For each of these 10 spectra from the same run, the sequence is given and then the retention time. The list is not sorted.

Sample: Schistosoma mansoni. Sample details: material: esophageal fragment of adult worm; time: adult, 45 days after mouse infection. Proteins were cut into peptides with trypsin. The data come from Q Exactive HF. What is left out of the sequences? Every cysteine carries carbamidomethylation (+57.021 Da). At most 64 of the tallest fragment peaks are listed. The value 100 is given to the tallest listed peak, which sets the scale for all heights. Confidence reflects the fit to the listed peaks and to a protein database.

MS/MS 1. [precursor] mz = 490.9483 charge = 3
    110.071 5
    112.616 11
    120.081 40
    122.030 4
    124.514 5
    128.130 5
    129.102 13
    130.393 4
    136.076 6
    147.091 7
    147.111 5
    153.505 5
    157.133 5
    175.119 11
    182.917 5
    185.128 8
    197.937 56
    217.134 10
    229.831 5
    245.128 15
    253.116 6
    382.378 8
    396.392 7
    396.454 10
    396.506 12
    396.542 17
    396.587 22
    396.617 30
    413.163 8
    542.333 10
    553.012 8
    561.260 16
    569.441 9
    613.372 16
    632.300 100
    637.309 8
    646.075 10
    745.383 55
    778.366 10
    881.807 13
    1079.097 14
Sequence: IALAPFIIAEQER
P(correct): 99%
Fragment assignments: 175.119 = y1 | 561.260 = y4 | 632.300 = y5 | 745.383 = y6 | 185.128 = b2 | 613.372 = b6 | 157.133 = a2 | 217.134 = int. PF-CO | 245.128 = int. PF | 542.333 = int. PFIIA | 120.081 = imm F
RT: 68.5 min

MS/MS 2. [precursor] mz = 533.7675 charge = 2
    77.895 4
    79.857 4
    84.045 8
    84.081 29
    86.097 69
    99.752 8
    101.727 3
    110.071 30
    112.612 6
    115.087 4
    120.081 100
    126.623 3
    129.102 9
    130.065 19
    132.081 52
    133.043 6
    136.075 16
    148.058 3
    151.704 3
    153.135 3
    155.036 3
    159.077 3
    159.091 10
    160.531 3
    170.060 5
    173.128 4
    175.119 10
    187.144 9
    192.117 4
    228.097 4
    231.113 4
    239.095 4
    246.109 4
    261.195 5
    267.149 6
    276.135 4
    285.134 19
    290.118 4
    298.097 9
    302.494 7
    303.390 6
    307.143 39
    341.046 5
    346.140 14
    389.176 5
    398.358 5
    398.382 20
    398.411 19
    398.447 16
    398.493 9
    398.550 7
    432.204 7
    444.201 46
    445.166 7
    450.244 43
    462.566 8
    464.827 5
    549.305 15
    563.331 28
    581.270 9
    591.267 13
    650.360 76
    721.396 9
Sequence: [Gln->pyro-Glu]-QFSASIFQR
P(correct): 98%
Fragment assignments: 175.119 = y1 | 450.244 = y3 | 563.331 = y4 | 650.360 = y5 | 721.396 = y6 | 346.140 = b3 | 84.045 = a1 | 231.113 = a2 | 228.097 = int. SAS-H2O | 246.109 = int. SAS | 86.097 = imm L/I | 120.081 = imm F
RT: 69.6 min

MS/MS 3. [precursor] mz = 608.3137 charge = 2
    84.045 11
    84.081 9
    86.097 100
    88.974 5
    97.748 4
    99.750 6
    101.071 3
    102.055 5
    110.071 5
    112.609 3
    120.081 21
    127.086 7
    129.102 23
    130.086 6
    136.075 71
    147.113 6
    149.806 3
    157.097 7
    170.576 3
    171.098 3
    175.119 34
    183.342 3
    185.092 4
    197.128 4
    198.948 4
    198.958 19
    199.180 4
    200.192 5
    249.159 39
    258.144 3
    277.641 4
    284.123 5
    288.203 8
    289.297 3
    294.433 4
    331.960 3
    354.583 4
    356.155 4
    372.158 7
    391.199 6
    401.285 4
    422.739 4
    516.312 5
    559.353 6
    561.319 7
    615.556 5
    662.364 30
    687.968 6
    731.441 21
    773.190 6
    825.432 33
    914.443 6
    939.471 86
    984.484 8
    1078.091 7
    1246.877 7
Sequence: LYNYTCILR
P(correct): 99%
Fragment assignments: 175.119 = y1 | 288.203 = y2 | 401.285 = y3 | 561.319 = y4 | 662.364 = y5 | 825.432 = y6 | 939.471 = y7 | 391.199 = b3 | 249.159 = a2 | 86.097 = imm L/I | 136.075 = imm Y
RT: 53.5 min

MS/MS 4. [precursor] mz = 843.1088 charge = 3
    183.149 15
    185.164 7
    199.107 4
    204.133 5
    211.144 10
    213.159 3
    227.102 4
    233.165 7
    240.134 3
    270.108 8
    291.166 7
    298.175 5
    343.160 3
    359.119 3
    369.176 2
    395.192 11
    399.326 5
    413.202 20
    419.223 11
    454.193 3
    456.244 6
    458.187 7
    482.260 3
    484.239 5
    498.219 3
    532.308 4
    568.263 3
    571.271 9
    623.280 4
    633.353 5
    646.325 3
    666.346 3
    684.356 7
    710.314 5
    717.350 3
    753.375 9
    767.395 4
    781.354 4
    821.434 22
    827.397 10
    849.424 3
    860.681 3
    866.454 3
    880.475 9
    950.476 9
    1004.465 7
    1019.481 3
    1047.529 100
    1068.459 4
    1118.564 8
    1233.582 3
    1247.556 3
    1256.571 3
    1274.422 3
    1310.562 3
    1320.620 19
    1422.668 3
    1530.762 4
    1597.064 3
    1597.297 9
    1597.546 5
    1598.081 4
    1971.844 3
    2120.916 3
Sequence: IVENDIITVPLSDAPESTTIQGSK
P(correct): 98%
Fragment assignments: 291.166 = y3 | 419.223 = y4 | 532.308 = y5 | 633.353 = y6 | 821.434 = y8 | 950.476 = y9 | 1047.529 = y10 | 1118.564 = y11 | 1233.582 = y12 | 1320.620 = y13 | 717.350 = y14²⁺ | 1530.762 = y15 | 213.159 = b2 | 456.244 = b4 | 571.271 = b5 | 684.356 = b6 | 666.346 = b6-H2O | 880.475 = b8-H2O | 185.164 = a2 | 183.149 = int. PL-CO | 199.107 = int. PE-CO | 211.144 = int. PL | 227.102 = int. PE | 298.175 = int. TVP | 343.160 = int. VEN | 359.119 = int. END | 413.202 = int. PLSD | 458.187 = int. VEND | 484.239 = int. PLSDA
Probably co-isolated: IFPAAELSEQISTAGTEASGTGNM[Oxidation]K (3+), giving 623.280 = y6 | 710.314 = y7 | 781.354 = y8 | 1068.459 = y11
RT: 64.0 min

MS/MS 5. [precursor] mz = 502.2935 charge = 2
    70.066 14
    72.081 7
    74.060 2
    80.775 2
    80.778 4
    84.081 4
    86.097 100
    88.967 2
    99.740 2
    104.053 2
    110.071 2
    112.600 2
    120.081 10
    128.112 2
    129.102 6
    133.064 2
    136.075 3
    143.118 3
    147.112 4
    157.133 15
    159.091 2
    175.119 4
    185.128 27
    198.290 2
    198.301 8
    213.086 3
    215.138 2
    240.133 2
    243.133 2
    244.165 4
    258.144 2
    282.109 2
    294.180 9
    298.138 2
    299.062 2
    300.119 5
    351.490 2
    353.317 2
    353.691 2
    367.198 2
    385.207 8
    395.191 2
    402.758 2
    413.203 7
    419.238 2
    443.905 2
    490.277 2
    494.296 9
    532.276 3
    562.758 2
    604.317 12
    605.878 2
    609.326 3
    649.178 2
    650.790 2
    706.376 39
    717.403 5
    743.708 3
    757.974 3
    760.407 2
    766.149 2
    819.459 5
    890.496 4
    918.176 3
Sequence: IALPDSIFK
P(correct): 99%
Fragment assignments: 147.112 = y1 | 294.180 = y2 | 494.296 = y4 | 609.326 = y5 | 706.376 = y6 | 353.691 = y6²⁺ | 819.459 = y7 | 890.496 = y8 | 185.128 = b2 | 129.102 = y1-H2O | 157.133 = a2 | 213.086 = int. PD | 282.109 = int. PDS-H2O | 300.119 = int. PDS | 413.203 = int. LPDS | 70.066 = imm P | 84.081 = imm K-NH3 | 86.097 = imm L/I | 120.081 = imm F
RT: 61.0 min

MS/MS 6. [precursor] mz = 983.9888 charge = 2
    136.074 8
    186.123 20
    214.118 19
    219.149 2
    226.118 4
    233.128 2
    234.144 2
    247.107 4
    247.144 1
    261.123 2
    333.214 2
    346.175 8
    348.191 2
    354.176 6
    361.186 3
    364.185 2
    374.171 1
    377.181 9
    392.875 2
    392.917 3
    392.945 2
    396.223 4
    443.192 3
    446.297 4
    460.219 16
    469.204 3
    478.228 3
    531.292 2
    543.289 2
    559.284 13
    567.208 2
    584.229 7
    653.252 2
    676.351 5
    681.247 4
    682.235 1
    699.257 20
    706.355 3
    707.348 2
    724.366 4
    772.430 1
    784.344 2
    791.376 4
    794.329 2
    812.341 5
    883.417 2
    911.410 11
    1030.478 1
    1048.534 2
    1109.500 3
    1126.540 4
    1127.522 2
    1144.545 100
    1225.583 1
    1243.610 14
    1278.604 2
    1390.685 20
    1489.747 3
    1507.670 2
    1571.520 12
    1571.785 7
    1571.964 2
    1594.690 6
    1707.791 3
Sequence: NVYTVFVPQQDDDIVSK
P(correct): 99%
Fragment assignments: 234.144 = y2 | 333.214 = y3 | 446.297 = y4 | 676.351 = y6 | 791.376 = y7 | 460.219 = y8²⁺ | 1144.545 = y10 | 1243.610 = y11 | 1390.685 = y12 | 1489.747 = y13 | 214.118 = b2 | 377.181 = b3 | 478.228 = b4 | 724.366 = b6 | 1048.534 = b9 | 1126.540 = y10-H2O | 1127.522 = y10-NH3 | 559.284 = b5-H2O | 706.355 = b6-H2O | 186.123 = a2 | 219.149 = int. VF-CO | 226.118 = int. PQ | 247.144 = int. VF | 346.175 = int. VYT-H2O | 348.191 = int. TVF | 354.176 = int. PQQ | 364.185 = int. VYT | 469.204 = int. PQQD | 584.229 = int. PQQDD | 699.257 = int. PQQDDD | 136.074 = imm Y
RT: 61.3 min

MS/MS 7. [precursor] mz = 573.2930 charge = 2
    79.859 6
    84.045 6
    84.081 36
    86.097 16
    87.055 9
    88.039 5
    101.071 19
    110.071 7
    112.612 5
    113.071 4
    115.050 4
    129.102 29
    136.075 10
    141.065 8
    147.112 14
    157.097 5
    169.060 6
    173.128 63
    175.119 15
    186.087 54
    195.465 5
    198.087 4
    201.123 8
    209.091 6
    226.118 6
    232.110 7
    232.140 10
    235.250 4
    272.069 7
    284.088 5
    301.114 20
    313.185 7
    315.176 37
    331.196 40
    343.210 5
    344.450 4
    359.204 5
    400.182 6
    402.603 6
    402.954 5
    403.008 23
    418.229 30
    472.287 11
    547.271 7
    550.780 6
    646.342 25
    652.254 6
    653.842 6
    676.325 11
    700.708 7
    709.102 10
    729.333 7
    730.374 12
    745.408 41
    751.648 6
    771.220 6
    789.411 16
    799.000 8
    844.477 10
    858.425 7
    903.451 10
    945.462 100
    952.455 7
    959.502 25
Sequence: NADVVVESPSK via the M+1 peak
P(correct): 90%
Fragment assignments: 147.112 = y1 | 331.196 = y3 | 418.229 = y4 | 547.271 = y5 | 646.342 = y6 | 745.408 = y7 | 844.477 = y8 | 959.502 = y9 | 186.087 = b2 | 301.114 = b3 | 400.182 = b4 | 129.102 = y1-H2O | 313.185 = y3-H2O | 169.060 = b2-NH3 | 284.088 = b3-NH3 | 87.055 = a1 | 84.045 = imm E-H2O | 84.081 = imm K-NH3 | 88.039 = imm D
Probably co-isolated: TVSQEELSPR (2+), giving 175.119 = y1 | 201.123 = b2 | 359.204 = y3 | 472.287 = y4 | 730.374 = y6 | 858.425 = y7 | 945.462 = y8
RT: 28.1 min

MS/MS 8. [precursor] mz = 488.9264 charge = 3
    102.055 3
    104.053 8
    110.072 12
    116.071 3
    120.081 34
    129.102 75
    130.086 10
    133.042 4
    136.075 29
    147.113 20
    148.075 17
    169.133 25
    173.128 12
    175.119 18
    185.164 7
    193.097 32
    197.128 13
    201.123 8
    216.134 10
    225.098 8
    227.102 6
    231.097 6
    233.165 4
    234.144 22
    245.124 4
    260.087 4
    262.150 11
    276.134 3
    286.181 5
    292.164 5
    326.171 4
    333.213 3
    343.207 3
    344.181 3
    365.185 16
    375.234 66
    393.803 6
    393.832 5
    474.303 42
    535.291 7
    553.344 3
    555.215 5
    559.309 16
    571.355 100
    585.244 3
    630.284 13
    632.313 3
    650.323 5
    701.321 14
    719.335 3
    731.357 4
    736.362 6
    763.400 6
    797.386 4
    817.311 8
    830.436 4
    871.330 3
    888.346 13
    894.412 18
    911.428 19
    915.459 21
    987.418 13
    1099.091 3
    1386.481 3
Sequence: YKTELSGDPVISR
P(correct): 98%
Fragment assignments: 175.119 = y1 | 262.150 = y2 | 375.234 = y3 | 474.303 = y4 | 571.355 = y5 | 286.181 = y5²⁺ | 830.436 = y8 | 292.164 = b2 | 894.412 = b8 | 245.124 = y2-NH3 | 553.344 = y5-H2O | 260.087 = int. SGD | 326.171 = int. TEL-H2O | 344.181 = int. TEL | 102.055 = imm E | 136.075 = imm Y
Probably co-isolated: LSESHNFDAVMSK (3+), giving 147.113 = y1 | 201.123 = b2 | 234.144 = y2 | 365.185 = y3 | 535.291 = y5 | 797.386 = y7 | 911.428 = y8
RT: 36.4 min

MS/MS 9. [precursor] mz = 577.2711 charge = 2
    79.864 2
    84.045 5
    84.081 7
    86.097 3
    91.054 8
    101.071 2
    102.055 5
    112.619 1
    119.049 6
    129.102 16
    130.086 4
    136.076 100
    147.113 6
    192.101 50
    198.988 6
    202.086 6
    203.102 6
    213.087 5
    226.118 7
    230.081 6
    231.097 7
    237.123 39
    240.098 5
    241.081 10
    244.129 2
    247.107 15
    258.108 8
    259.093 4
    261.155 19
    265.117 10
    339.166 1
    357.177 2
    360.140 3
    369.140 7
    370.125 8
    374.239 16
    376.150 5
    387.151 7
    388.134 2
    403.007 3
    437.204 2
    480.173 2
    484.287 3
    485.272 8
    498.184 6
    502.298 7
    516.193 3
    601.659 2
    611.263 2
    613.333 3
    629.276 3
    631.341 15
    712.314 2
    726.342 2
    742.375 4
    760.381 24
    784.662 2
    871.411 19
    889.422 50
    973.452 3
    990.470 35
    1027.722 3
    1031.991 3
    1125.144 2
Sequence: YTEEEQLNK
P(correct): 99%
Fragment assignments: 147.113 = y1 | 261.155 = y2 | 374.239 = y3 | 502.298 = y4 | 631.341 = y5 | 760.381 = y6 | 889.422 = y7 | 990.470 = y8 | 265.117 = b2 | 129.102 = y1-H2O | 130.086 = y1-NH3 | 244.129 = y2-NH3 | 484.287 = y4-H2O | 485.272 = y4-NH3 | 613.333 = y5-H2O | 742.375 = y6-H2O | 871.411 = y7-H2O | 973.452 = y8-NH3 | 247.107 = b2-H2O | 376.150 = b3-H2O | 237.123 = a2 | 203.102 = int. TE-CO | 213.087 = int. TE-H2O | 231.097 = int. TE | 240.098 = int. EQ-H2O | 241.081 = int. EE-H2O | 258.108 = int. EQ | 259.093 = int. EE | 360.140 = int. TEE | 369.140 = int. EEQ-H2O | 370.125 = int. EEE-H2O | 387.151 = int. EEQ | 388.134 = int. EEE | 516.193 = int. EEEQ | 84.045 = imm E-H2O | 84.081 = imm K-NH3 | 86.097 = imm L/I | 101.071 = imm Q | 102.055 = imm E | 136.076 = imm Y
RT: 24.5 min

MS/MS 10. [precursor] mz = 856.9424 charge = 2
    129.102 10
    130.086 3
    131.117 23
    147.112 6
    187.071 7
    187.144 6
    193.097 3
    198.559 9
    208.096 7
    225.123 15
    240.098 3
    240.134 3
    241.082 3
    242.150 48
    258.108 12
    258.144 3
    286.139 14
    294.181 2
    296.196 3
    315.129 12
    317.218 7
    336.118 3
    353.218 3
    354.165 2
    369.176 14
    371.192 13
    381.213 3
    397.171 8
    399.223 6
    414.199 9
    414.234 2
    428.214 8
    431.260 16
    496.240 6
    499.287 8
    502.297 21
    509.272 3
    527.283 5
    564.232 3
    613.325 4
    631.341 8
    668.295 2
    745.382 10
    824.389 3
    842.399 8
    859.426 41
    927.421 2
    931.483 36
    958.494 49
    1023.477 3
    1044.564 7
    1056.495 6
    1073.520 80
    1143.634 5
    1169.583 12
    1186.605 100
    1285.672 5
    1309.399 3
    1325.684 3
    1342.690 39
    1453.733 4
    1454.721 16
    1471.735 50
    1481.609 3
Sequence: IQEGVLDVNNEANGIK
P(correct): 99%
Fragment assignments: 147.112 = y1 | 317.218 = y3 | 431.260 = y4 | 502.297 = y5 | 631.341 = y6 | 745.382 = y7 | 859.426 = y8 | 958.494 = y9 | 1073.520 = y10 | 1186.605 = y11 | 1285.672 = y12 | 1342.690 = y13 | 1471.735 = y14 | 242.150 = b2 | 371.192 = b3 | 428.214 = b4 | 527.283 = b5 | 129.102 = y1-H2O | 130.086 = y1-NH3 | 414.234 = y4-NH3 | 613.325 = y6-H2O | 842.399 = y8-NH3 | 1056.495 = y10-NH3 | 1169.583 = y11-NH3 | 1453.733 = y14-H2O | 1454.721 = y14-NH3 | 225.123 = b2-NH3 | 354.165 = b3-NH3 | 509.272 = b5-H2O | 499.287 = a5 | 187.071 = int. EG | 240.098 = int. QE-H2O | 258.108 = int. QE | 286.139 = int. EGV | 315.129 = int. QEG | 399.223 = int. EGVL | 414.199 = int. QEGV
RT: 47.0 min